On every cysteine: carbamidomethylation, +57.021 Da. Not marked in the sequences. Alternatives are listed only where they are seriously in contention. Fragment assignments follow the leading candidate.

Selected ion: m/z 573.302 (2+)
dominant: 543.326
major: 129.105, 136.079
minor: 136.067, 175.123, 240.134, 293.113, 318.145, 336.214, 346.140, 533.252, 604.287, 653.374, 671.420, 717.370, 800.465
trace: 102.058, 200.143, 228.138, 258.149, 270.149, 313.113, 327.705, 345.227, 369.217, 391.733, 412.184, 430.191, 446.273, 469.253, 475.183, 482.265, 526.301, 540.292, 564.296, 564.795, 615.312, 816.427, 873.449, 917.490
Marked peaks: [(345.227, "y3 +AVR"), (446.273, "y4 +T"), (543.326, "y5 +P"), (671.420, "y6 +K"), (336.214, "y6(2+)"), (800.465, "y7 +E"), (482.265, "y8(2+) +Y"), (346.140, "b3 +(pyro)-QAY"), (475.183, "b4 +E"), (526.301, "y5-17"), (391.733, "y7-18(2+)"), (318.145, "a3"), (564.296, "precursor-18(2+)"), (293.113, "internal YE"), (564.795, "precursor-18(2+) isotope")]
Peptide call: (pyro)-QAYEKPTAVR, confident, 99%
Formula: C51H80N14O16
Monoisotopic mass: 1144.5877 Da
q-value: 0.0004
Protein match: Small ribosomal subunit protein bS21A (rpsU1, Q2STR0)
Neutral mass: 1144.589 Da

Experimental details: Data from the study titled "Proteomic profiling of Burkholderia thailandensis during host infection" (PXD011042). The study covers Homo sapiens and Burkholderia thailandensis. The study applies BONCAT labelling (azidonorleucine incorporated through an engineered methionyl-tRNA synthetase, then biotin click chemistry and streptavidin enrichment) to Burkholderia thailandensis. It profiles the bacterial proteome during infection of A549 human lung epithelial cells and compares it with bacterial monoculture in LB. Input lysates and enriched eluates were analysed, with three biological replicates per condition for the quantitative comparison. Recorded for this sample: extract: total lysate (input); fraction: gel band 10. Cleaved with trypsin. Tandem mass spectra were obtained on Q Exactive.